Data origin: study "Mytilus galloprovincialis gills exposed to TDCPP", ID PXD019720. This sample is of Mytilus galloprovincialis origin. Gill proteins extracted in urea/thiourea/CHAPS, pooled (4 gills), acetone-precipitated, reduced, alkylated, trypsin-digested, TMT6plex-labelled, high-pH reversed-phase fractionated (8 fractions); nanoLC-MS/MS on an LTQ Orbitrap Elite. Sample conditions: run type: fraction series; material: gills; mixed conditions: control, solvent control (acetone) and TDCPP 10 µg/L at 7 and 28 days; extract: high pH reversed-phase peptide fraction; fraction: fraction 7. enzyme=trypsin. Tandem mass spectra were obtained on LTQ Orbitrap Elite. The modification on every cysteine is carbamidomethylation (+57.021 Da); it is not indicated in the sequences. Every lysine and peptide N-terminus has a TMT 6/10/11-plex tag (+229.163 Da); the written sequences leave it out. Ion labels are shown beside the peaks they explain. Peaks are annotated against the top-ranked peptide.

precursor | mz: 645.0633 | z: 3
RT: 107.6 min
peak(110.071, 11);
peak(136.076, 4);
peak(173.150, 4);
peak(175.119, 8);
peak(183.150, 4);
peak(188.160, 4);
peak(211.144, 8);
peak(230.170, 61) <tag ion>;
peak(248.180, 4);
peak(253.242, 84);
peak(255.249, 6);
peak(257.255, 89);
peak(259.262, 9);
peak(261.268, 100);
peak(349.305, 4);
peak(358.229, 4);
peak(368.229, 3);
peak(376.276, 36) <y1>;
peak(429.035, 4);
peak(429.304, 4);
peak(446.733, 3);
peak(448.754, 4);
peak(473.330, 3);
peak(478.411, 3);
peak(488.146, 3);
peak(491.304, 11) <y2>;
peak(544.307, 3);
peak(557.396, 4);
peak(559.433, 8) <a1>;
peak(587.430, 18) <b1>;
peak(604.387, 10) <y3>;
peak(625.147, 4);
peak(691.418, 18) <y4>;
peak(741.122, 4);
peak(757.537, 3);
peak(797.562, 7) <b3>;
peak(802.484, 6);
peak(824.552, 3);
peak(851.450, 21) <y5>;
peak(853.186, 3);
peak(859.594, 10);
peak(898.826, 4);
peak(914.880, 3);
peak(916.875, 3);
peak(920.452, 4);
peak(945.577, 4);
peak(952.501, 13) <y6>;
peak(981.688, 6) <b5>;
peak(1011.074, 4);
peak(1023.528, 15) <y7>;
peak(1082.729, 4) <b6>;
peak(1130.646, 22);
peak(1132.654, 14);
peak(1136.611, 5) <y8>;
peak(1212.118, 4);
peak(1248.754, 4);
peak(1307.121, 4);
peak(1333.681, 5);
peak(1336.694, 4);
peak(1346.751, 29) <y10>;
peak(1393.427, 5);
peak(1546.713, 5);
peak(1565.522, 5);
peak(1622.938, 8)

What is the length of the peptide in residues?
Residues: 11.

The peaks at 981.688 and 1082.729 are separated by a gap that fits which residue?
A residue mass of 101.048, that of threonine (T), matches the observed gap of 101.041.

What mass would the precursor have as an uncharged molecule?
With 1.00728 as the proton mass, (m/z − 1.00728) × 3 = 1932.168 Da.

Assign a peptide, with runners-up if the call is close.
KPLIATCSLDK - confident, 99%

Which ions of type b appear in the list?
b1, b3, b5 and b6.